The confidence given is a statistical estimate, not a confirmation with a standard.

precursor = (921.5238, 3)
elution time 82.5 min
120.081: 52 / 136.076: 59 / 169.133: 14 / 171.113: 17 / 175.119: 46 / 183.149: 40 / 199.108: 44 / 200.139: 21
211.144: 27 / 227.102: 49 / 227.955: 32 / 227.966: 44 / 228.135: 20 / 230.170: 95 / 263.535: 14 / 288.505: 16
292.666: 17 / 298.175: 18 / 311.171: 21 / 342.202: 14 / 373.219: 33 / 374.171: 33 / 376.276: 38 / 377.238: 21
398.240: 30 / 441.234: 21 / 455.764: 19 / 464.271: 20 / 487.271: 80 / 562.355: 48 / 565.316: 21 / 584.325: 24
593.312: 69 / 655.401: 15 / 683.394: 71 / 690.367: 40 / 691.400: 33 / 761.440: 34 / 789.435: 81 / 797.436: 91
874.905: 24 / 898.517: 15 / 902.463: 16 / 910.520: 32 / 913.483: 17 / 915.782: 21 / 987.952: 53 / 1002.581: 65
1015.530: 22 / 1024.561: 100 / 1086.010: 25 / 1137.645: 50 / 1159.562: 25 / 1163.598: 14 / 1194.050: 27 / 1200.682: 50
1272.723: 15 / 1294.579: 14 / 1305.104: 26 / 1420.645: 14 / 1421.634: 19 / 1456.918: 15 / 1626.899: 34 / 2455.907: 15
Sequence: (+229.16)-AGEPVNLNIPISGAPTPTIEWK(+229.16)
Confidence in the match: 99%
Modifications: a TMT 6/10/11-plex tag on the N-terminus and a TMT 6/10/11-plex tag on K22; Mass error: +2.7 ppm; Intensity explained: 39%; Backbone bonds with an ion: 12 of 21; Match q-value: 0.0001; Species: Drosophila melanogaster; Precursor neutral mass: 2761.550 Da
Annotated peaks:
- 376.276: y1 +K(+229.16)
- 562.355: y2 +W
- 691.400: y3 +E
- 1002.581: y6 +PTI
- 1200.682: y8 +PT
- 487.271: b3 +(+229.16)-AGE
- 584.325: b4 +P
- 683.394: b5 +V
- 797.436: b6 +N
- 910.520: b7 +L
- 1024.561: b8 +N
- 1137.645: b9 +I
- 655.401: a5
- 298.175: int(PIS)
- 311.171: int(PVN)
- 441.234: int(PTIE)
- 230.170: whole tag

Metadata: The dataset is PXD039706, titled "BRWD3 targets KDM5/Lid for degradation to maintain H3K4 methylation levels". Sample source (organism): Drosophila melanogaster. Recorded for this sample: material: embryos; time: 18-24 h after egg laying; extract: anti-HA immunoprecipitation; mixed conditions: BRWD3-HA IP and Oregon-R control IP, 3 replicates each. Enzyme: trypsin. Spectra were recorded on Orbitrap Fusion using HCD fragmentation.